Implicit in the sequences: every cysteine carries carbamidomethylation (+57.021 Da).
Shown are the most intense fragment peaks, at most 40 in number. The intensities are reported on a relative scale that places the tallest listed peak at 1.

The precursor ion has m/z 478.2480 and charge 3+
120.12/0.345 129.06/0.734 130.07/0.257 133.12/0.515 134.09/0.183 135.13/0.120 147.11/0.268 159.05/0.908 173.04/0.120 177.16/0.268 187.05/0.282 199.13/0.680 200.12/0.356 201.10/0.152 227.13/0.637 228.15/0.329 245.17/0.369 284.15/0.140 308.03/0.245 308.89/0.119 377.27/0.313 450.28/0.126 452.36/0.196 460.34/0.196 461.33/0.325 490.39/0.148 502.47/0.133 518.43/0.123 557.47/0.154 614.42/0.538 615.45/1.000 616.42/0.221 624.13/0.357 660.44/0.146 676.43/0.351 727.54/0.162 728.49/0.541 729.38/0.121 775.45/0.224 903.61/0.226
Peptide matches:
  DADEVKVWITEK (99%)
PTMs: none
Molecular formula: C64H101N15O22
Theoretical neutral mass: 1431.7246 Da
Precursor mass error: -1.7 ppm
Matched intensity: 34%
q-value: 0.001
Protein: Spectrin alpha chain (A0A913XIN2)
Residues: 585-596
Stretches of unproven order: D1-A2, D3-V5, T10-E11
Interpreted peaks:
147.11 → y(1)
377.27 → y(3)
490.39 → y(4)
676.43 → y(5)
775.45 → y(6)
903.61 → y(7)
452.36 → y(7)++
624.13 → y(10)++
187.05 → b(2)
129.06 → y(1)-H2O
557.47 → y(9)-H2O++
284.15 → b(3)-H2O
159.05 → immonium W

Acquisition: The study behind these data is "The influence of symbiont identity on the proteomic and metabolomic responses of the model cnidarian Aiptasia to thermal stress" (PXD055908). Sample origin: Exaiptasia diaphana. Cleavage enzyme: trypsin. Acquisition details: instrument Orbitrap Fusion Lumos, fragmentation HCD. Expect fragment mass errors of up to 0.5 m/z.